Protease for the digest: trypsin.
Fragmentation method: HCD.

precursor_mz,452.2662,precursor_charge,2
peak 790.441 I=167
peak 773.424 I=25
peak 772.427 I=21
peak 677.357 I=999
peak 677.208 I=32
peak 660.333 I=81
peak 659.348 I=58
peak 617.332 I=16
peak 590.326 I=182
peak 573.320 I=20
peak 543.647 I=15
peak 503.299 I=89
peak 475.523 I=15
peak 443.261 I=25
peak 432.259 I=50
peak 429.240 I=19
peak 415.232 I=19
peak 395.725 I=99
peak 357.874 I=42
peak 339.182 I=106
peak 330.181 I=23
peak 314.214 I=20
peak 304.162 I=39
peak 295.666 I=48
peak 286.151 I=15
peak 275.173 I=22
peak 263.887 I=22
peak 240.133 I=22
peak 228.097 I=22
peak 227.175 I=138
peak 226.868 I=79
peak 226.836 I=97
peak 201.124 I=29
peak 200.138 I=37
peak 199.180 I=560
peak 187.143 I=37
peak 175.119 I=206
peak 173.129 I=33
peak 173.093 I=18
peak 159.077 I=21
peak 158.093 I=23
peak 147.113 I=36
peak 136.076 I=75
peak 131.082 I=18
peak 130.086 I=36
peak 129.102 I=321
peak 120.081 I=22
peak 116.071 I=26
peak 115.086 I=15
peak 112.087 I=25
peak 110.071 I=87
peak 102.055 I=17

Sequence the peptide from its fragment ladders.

The precursor m/z of 452.2662 at charge 2+ translates to a neutral mass of 902.518 Da.

y fragments, read from the C-terminus, starting with one water and one proton (19.018):
y1 175.119: +156.101 = R
y2 304.162: +129.043 = E
y3 432.259: +128.097 = K
y5 590.326: +158.067 = possibly A + S, or G + T (order not shown)
y6 677.357: +87.031 = S
y7 790.441: +113.084 = L/I
Spacing between the final y ion and MH+: 113.08 = L/I

Sequence with mass gaps: LLS[158.067 Da]KER. I and L are not distinguished.

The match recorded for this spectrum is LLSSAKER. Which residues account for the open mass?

158.067 Da is SA, whose residues add up to 158.069.
Peptide mass: 902.519 Da (calculated).

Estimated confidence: near certain
Annotated peaks:
ion	m/z
y1	175.119
y2	304.162
y3	432.259
y5	590.326
y5(2+)	295.666
y6	677.357
y6(2+)	339.182
y7	790.441
y7(2+)	395.725
b2	227.175
y1-NH3	158.093
y2-H2O	286.151
y3-NH3	415.232
y6-H2O	659.348
y6-NH3	660.333
y6-H2O(2+)	330.181
y7-H2O	772.427
a2	199.180
precursor-H2O(2+)	443.261
int SA-CO	131.082
int SA	159.077
int LS-CO	173.129
int AK	200.138
int LS	201.124
imm. E	102.055
imm. R-NH3	112.087